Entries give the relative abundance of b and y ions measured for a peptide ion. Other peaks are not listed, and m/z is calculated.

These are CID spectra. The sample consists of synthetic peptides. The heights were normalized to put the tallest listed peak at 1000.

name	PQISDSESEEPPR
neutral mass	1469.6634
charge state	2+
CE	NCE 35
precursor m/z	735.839
MZ;I(rel);label
1373.618;25;y12+
1296.559;9;b12+
1245.559;957;y11+
1199.506;21;b11+
1132.475;1000;y10+
1102.453;650;b10+
1045.443;301;y9+
973.411;116;b9+
930.416;602;y8+
844.368;80;b8+
843.384;143;y7+
757.336;90;b7+
714.342;323;y6+
687.313;50;y12++
628.294;62;b6+
627.310;90;y5+
623.283;5;y11++
541.262;319;b5+
523.225;49;y9++
498.267;193;y4+
426.235;69;b4+
422.196;1;y7++
369.224;826;y3+
339.203;209;b3+
272.172;31;y2+
226.119;269;b2+

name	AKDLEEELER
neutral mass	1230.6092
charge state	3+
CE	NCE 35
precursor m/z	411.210
MZ;I(rel);label
928.462;4;b8+
917.457;1;y7+
815.378;173;b7+
804.373;20;y6+
686.336;220;b6+
675.331;266;y5+
580.793;52;y9++
557.293;566;b5+
546.288;602;y4+
529.256;77;b9++
516.746;125;y8++
464.735;195;b8++
459.232;30;y7++
428.250;226;b4+
417.246;1000;y3+
402.690;83;y6++
343.671;639;b6++
338.169;346;y5++
315.166;24;b3+
304.162;815;y2+
279.150;315;b5++
273.648;106;y4++
214.629;3;b4++
209.126;201;y3++
200.139;177;b2+
175.119;362;y1+
158.087;9;b3++
152.584;2;y2++

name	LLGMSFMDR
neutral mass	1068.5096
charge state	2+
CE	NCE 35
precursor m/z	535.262
MZ;I(rel);label
956.433;37;y8+
895.405;20;b8+
843.349;1000;y7+
786.327;56;y6+
780.378;9;b7+
655.287;267;y5+
649.338;17;b6+
568.255;79;y4+
502.269;32;b5+
478.720;61;y8++
422.178;32;y7++
421.186;83;y3+
415.237;49;b4+
393.667;4;y6++
328.147;2;y5++
290.146;17;y2+
284.197;62;b3+
227.175;164;b2+
175.119;10;y1+

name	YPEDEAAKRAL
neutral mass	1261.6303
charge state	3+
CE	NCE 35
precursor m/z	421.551
MZ;I(rel);label
1002.521;1;y9+
904.405;1;b8+
873.479;3;y8+
776.310;1;b7+
758.452;4;y7+
705.273;2;b6+
634.235;9;b5+
629.409;3;y6+
566.275;59;b10++
558.372;7;y5+
550.291;1000;y10++
530.757;1;b9++
505.193;26;b4+
501.764;286;y9++
487.335;8;y4+
452.706;1;b8++
437.243;42;y8++
390.166;4;b3+
379.730;61;y7++
359.240;7;y3+
315.208;49;y6++
279.690;6;y5++
261.123;19;b2+
244.171;8;y4++
203.139;1;y2+
180.124;1;y3++
132.102;3;y1+

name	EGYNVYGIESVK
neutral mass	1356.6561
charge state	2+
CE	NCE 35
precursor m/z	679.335
MZ;I(rel);label
1228.621;5;y11+
1211.558;59;b11+
1171.599;10;y10+
1112.490;8;b10+
1025.457;20;b9+
1008.536;125;y9+
896.415;23;b8+
894.493;126;y8+
795.425;1000;y7+
783.331;5;b7+
726.309;49;b6+
632.361;421;y6+
614.814;17;y11++
586.303;42;y10++
575.340;39;y5+
563.246;101;b5+
504.772;6;y9++
464.178;16;b4+
462.256;99;y4+
398.216;1;y7++
350.135;13;b3+
333.213;45;y3+
246.181;7;y2+

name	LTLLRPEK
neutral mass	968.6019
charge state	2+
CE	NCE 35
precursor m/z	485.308
MZ;I(rel);label
856.525;183;y7+
823.504;237;b7+
755.477;1000;y6+
694.461;13;b6+
642.393;581;y5+
597.408;268;b5+
529.309;313;y4+
441.307;39;b4+
428.766;553;y7++
412.255;79;b7++
378.242;677;y6++
373.208;229;y3+
328.223;86;b3+
321.700;14;y5++
299.208;45;b5++
276.155;6;y2+
265.158;33;y4++
215.139;226;b2+
147.113;38;y1+

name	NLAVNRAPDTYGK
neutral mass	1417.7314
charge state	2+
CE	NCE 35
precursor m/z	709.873
MZ;I(rel);label
1304.696;1;y12+
1272.633;175;b12+
1215.612;307;b11+
1191.612;251;y11+
1120.575;221;y10+
1052.548;197;b10+
1021.506;331;y9+
951.501;1000;b9+
907.463;97;y8+
836.474;41;b8+
751.362;180;y7+
739.421;386;b7+
680.325;461;y6+
668.384;329;b6+
652.852;109;y12++
636.820;49;b12++
608.309;35;b11++
596.309;491;y11++
583.272;57;y5+
560.791;104;y10++
526.778;24;b10++
512.283;21;b5+
511.257;32;y9++
476.254;8;b9++
468.245;708;y4+
454.235;11;y8++
398.240;37;b4+
376.185;9;y7++
370.214;86;b7++
367.198;139;y3+
340.666;27;y6++
299.171;166;b3+
228.134;120;b2+
204.134;57;y2+

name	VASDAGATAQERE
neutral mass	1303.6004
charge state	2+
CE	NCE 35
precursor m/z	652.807
MZ;I(rel);label
1205.539;17;y12+
1157.555;9;b12+
1134.502;209;y11+
1047.470;123;y10+
1001.453;91;b11+
932.443;310;y9+
872.411;141;b10+
861.406;994;y8+
804.385;369;y7+
744.352;142;b9+
733.348;1000;y6+
673.315;99;b8+
632.300;493;y5+
603.273;74;y12++
579.281;667;b12++
572.267;280;b7+
567.755;518;y11++
561.263;457;y4+
524.239;16;y10++
501.230;82;b6+
466.725;49;y9++
444.209;187;b5+
433.204;265;y3+
431.207;3;y8++
373.172;117;b4+
367.177;6;y6++
304.162;142;y2+
258.145;32;b3+

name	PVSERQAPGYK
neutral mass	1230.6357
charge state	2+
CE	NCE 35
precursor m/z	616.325
MZ;I(rel);label
1134.590;31;y10+
1085.537;374;b10+
1035.522;342;y9+
948.490;39;y8+
922.474;214;b9+
865.453;53;b8+
819.447;149;y7+
768.400;1000;b7+
697.363;99;b6+
663.346;36;y6+
569.304;69;b5+
567.799;186;y10++
543.272;99;b10++
535.287;81;y5+
518.265;343;y9++
474.749;10;y8++
464.250;711;y4+
461.741;82;b9++
433.230;20;b8++
413.203;42;b4+
410.227;26;y7++
384.704;25;b7++
367.198;55;y3+
349.185;8;b6++
332.177;9;y6++
310.176;74;y2+
285.156;3;b5++
284.160;22;b3+
268.147;2;y5++
197.128;39;b2+

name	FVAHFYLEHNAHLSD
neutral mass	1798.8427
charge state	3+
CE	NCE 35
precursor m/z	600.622
MZ;I(rel);label
1345.617;16;y11+
1329.637;22;b11+
1258.600;4;b10+
1198.549;15;y10+
1144.557;4;b9+
1035.485;9;y9+
1007.499;62;b8+
922.401;21;y8+
878.456;34;b7+
833.910;35;b14++
826.894;48;y14++
793.359;63;y7+
790.394;354;b13++
777.360;1000;y13++
765.372;27;b6+
741.842;232;y12++
733.852;872;b12++
673.312;152;y11++
665.322;58;b11++
656.300;66;y6+
629.804;60;b10++
602.309;2;b5+
572.782;76;b9++
542.257;38;y5+
518.246;26;y9++
504.253;16;b8++
471.220;27;y4+
461.704;8;y8++
455.240;32;b4+
397.183;62;y7++
383.190;3;b6++
334.161;27;y3+
318.181;18;b3+
271.632;1;y5++
247.144;72;b2+
236.114;1;y4++
228.124;1;b4++
221.077;69;y2+

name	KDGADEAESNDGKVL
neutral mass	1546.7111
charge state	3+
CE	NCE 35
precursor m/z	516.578
MZ;I(rel);label
1317.555;1;b13+
1189.460;2;b12+
1132.439;1;b11+
1061.511;1;y10+
1017.412;1;b10+
932.468;1;y9+
903.369;17;b9+
861.431;10;y8+
816.337;45;b8+
732.389;52;y7+
708.815;1000;b14++
687.294;40;b7+
659.281;256;b13++
645.357;50;y6+
624.291;1;y12++
616.257;31;b6+
595.234;5;b12++
588.773;2;y11++
566.723;98;b11++
531.314;51;y5+
531.259;51;y10++
509.210;12;b10++
487.215;13;b5+
466.738;22;y9++
452.188;29;b9++
431.219;22;y8++
416.287;66;y4+
408.672;53;b8++
372.188;3;b4+
366.698;51;y7++
359.265;9;y3+
344.151;16;b7++
323.182;13;y6++
308.632;2;b6++
301.151;2;b3+
266.160;1;y5++
244.129;4;b2+
244.111;4;b5++
231.170;28;y2+
208.647;1;y4++
151.079;1;b3++

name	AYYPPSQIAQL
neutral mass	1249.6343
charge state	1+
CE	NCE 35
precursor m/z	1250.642
MZ;I(rel);label
1179.604;1;y10+
1119.547;212;b10+
1016.541;230;y9+
991.488;96;b9+
920.451;151;b8+
853.478;1000;y8+
807.367;47;b7+
756.425;23;y7+
679.309;4;b6+
659.372;4;y6+
572.340;3;y5+
495.224;22;b4+
444.282;2;y4+
398.171;1;b3+

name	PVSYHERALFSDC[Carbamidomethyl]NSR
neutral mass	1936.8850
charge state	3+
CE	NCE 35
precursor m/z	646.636
MZ;I(rel);label
1287.648;1;b11+
1225.574;1;y10+
1200.616;3;b10+
1069.473;7;y9+
1053.548;7;b9+
998.436;12;y8+
940.464;5;b8+
920.923;61;y15++
885.352;84;y7+
882.394;12;b15++
871.389;1000;y14++
869.426;7;b7+
827.873;143;y13++
746.341;163;y12++
738.284;83;y6+
713.325;11;b6+
701.841;72;b12++
677.812;42;y11++
651.252;6;y5+
613.291;52;y10++
600.812;100;b10++
584.283;32;b5+
536.225;79;y4+
535.240;8;y9++
527.277;108;b9++
470.735;39;b8++
447.224;16;b4+
443.180;10;y7++
435.217;16;b7++
376.194;7;y3+
369.645;8;y6++
357.166;5;b6++
326.129;4;y5++
284.160;16;b3+
262.151;6;y2+
197.128;20;b2+